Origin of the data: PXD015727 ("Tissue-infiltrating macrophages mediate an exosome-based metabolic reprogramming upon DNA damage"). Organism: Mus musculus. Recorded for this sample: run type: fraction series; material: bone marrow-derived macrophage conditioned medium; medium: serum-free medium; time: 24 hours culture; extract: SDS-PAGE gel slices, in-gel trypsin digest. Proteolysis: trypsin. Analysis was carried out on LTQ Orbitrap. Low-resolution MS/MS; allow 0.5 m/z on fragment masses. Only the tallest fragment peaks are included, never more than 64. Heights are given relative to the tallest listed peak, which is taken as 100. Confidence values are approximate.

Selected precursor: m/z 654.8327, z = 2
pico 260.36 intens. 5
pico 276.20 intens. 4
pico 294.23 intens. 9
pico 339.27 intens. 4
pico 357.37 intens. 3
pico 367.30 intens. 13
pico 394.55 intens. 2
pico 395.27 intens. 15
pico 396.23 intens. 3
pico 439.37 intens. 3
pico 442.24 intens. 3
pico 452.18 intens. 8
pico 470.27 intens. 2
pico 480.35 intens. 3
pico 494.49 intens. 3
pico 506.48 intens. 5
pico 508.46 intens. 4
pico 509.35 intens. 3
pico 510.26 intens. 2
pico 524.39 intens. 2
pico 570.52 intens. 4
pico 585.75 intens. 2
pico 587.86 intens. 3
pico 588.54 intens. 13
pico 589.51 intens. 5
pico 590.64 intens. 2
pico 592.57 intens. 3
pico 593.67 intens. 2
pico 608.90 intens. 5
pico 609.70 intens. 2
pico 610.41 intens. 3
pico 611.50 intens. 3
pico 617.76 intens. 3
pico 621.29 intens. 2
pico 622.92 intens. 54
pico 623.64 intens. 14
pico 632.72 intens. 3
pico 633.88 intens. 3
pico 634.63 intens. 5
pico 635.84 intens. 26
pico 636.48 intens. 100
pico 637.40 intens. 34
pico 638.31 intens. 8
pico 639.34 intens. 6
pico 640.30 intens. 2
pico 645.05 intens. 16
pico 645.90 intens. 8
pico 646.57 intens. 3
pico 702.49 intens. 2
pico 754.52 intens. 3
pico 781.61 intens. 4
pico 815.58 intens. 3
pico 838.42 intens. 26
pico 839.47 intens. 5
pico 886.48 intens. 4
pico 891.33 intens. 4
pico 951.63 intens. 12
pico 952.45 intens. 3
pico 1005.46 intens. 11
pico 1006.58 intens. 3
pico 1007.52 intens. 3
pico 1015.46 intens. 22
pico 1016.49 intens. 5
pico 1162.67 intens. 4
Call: [Carbamidomethyl]-M[Oxidation]VNHFIAEFK [40%] or anything else [60%]
Observed mass: 1307.651 Da
Ions assigned:
pico 260.36 intens. 5 ?
pico 276.20 intens. 4 ?
pico 294.23 intens. 9 y2
pico 339.27 intens. 4 ?
pico 357.37 intens. 3 ?
pico 367.30 intens. 13 ?
pico 394.55 intens. 2 ?
pico 395.27 intens. 15 ?
pico 396.23 intens. 3 ?
pico 439.37 intens. 3 ?
pico 442.24 intens. 3 ?
pico 452.18 intens. 8 ?
pico 470.27 intens. 2 ?
pico 480.35 intens. 3 ?
pico 494.49 intens. 3 ?
pico 506.48 intens. 5 ?
pico 508.46 intens. 4 ?
pico 509.35 intens. 3 ?
pico 510.26 intens. 2 ?
pico 524.39 intens. 2 ?
pico 570.52 intens. 4 ?
pico 585.75 intens. 2 ?
pico 587.86 intens. 3 ?
pico 588.54 intens. 13 ?
pico 589.51 intens. 5 ?
pico 590.64 intens. 2 ?
pico 592.57 intens. 3 ?
pico 593.67 intens. 2 ?
pico 608.90 intens. 5 ?
pico 609.70 intens. 2 ?
pico 610.41 intens. 3 ?
pico 611.50 intens. 3 ?
pico 617.76 intens. 3 ?
pico 621.29 intens. 2 ?
pico 622.92 intens. 54 ?
pico 623.64 intens. 14 ?
pico 632.72 intens. 3 ?
pico 633.88 intens. 3 ?
pico 634.63 intens. 5 ?
pico 635.84 intens. 26 ?
pico 636.48 intens. 100 ?
pico 637.40 intens. 34 ?
pico 638.31 intens. 8 ?
pico 639.34 intens. 6 ?
pico 640.30 intens. 2 ?
pico 645.05 intens. 16 ?
pico 645.90 intens. 8 ?
pico 646.57 intens. 3 ?
pico 702.49 intens. 2 b5
pico 754.52 intens. 3 y6
pico 781.61 intens. 4 ?
pico 815.58 intens. 3 b6
pico 838.42 intens. 26 ?
pico 839.47 intens. 5 ?
pico 886.48 intens. 4 b7
pico 891.33 intens. 4 y7
pico 951.63 intens. 12 ?
pico 952.45 intens. 3 ?
pico 1005.46 intens. 11 y8
pico 1006.58 intens. 3 y8 iso1
pico 1007.52 intens. 3 ?
pico 1015.46 intens. 22 b8
pico 1016.49 intens. 5 b8 iso1
pico 1162.67 intens. 4 b9